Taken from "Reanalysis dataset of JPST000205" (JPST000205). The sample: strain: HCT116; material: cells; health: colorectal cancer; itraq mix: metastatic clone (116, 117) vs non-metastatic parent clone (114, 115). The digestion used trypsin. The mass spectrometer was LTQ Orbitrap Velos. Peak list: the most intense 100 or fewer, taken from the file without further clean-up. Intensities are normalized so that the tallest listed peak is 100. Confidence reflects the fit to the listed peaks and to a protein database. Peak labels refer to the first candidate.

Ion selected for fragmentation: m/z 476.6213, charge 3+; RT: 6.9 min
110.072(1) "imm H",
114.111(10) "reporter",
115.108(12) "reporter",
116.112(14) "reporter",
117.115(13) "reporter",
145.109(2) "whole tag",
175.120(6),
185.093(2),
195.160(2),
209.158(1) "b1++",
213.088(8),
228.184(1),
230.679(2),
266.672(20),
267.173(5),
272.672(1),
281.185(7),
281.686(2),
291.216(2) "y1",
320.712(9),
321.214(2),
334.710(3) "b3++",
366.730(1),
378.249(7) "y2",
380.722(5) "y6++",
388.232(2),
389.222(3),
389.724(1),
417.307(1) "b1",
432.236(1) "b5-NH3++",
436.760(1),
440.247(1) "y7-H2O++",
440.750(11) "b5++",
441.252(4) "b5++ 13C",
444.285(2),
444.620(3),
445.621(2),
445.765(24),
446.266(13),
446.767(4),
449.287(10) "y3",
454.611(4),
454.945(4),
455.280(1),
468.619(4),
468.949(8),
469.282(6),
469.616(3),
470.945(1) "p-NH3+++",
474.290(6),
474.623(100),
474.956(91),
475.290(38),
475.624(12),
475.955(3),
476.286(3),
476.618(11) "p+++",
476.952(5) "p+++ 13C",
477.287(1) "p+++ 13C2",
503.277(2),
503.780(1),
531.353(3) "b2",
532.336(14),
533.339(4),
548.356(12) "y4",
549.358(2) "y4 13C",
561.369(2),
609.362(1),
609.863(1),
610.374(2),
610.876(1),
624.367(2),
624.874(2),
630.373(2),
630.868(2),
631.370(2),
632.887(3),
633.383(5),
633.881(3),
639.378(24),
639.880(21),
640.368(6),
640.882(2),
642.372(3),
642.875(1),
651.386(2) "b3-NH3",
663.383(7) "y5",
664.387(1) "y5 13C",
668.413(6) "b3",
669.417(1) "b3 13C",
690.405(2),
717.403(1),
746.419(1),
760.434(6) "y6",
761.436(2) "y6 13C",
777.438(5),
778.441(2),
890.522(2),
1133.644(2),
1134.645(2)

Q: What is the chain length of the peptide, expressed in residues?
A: Its length is 9 residues.

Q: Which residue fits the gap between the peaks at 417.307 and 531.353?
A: The distance between the peaks is 114.046, which fits the residue mass of asparagine (N), 114.043.

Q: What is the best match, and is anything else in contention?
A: [iTRAQ4plex]-K[iTRAQ4plex]NHPDVASK[iTRAQ4plex]
Conf.: probable, 90%

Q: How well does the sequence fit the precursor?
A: Computed m/z 476.6159, giving +11.4 ppm error.